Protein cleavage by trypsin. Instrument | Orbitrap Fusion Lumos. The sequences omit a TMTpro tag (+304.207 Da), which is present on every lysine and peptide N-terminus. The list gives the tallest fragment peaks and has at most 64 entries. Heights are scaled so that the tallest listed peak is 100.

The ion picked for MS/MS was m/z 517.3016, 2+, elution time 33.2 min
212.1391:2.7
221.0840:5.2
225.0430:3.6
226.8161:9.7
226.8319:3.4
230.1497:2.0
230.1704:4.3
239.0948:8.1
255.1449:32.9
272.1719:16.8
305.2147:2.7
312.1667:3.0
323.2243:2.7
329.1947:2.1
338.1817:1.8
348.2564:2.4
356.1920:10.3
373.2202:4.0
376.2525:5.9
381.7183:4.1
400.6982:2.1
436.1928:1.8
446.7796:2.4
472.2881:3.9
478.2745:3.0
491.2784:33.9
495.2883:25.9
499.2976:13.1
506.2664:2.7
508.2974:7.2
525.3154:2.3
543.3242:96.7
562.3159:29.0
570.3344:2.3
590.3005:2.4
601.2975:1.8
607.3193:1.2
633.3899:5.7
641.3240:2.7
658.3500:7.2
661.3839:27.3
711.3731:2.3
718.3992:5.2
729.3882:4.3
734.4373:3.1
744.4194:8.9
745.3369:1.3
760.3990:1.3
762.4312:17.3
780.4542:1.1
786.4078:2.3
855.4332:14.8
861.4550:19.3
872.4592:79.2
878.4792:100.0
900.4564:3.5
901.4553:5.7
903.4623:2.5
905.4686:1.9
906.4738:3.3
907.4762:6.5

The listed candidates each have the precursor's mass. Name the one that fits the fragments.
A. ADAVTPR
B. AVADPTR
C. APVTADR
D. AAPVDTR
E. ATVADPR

ADAVTPR, listed as A. Number of matched b and y ions: 10 for A, 4 for B, 2 for C, 2 for D and 4 for E.

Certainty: confident, 98%
Assigned peaks: 255.1449 -> y2-NH3, 272.1719 -> y2, 305.2147 -> tag ion, 348.2564 -> a1, 356.1920 -> y3-NH3, 373.2202 -> y3, 376.2525 -> b1, 472.2881 -> y4, 491.2784 -> b2, 508.2974 -> p-H2O++, 525.3154 -> y5-H2O, 543.3242 -> y5, 562.3159 -> b3, 633.3899 -> a4, 641.3240 -> y6-NH3, 658.3500 -> y6, 661.3839 -> b4, 734.4373 -> a5, 744.4194 -> b5-H2O, 762.4312 -> b5